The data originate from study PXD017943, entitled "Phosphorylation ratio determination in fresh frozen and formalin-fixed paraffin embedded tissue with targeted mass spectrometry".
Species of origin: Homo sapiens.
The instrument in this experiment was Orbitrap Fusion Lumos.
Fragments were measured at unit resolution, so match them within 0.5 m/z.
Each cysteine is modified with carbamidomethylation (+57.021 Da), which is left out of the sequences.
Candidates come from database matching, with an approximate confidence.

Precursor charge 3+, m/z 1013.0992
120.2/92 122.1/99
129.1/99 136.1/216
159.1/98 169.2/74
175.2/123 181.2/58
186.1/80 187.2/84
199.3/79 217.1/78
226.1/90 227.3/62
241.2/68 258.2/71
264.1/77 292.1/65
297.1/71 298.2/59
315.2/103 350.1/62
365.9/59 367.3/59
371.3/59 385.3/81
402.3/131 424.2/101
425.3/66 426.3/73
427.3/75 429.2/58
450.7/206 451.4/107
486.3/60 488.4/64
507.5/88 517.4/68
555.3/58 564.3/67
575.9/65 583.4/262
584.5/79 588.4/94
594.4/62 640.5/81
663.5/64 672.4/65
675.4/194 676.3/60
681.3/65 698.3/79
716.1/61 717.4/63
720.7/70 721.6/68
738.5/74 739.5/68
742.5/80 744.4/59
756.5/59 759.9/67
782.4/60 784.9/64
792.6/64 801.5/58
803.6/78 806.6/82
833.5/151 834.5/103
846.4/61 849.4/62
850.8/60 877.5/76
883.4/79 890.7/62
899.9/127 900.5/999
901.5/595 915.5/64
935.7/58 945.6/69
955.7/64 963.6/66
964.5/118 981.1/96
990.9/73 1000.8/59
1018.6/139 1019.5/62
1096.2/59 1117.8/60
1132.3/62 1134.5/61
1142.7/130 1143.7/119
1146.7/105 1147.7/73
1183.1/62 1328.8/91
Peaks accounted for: y1 (175.2); y3 (402.3); y4 (517.4); y5 (588.4); y6 (675.4); y7 (803.6); y8 (900.5); y9²⁺ (507.5); y10 (1142.7); b2 (187.2); b3 (350.1); y3-NH3 (385.3); b2-H2O (169.2); b8-H3PO4 (945.6); b12-H3PO4²⁺ (742.5); b15-H3PO4²⁺ (899.9); a2 (159.1); imm(Y) (136.1); y8 M+1 (901.5)
First choice: GEYQES[+79.9663]LRS[+79.9663]LEEEGQELPQSADVQR
Posterior probability: 0.98
Not ruled out: none close
Modifications: phosphorylation on S6 and phosphorylation on S9; Elemental formula: C119H191N35O54P2; Calculated mass: 3036.2751 Da; Explained intensity: 35%; Bonds covered: 11 of 24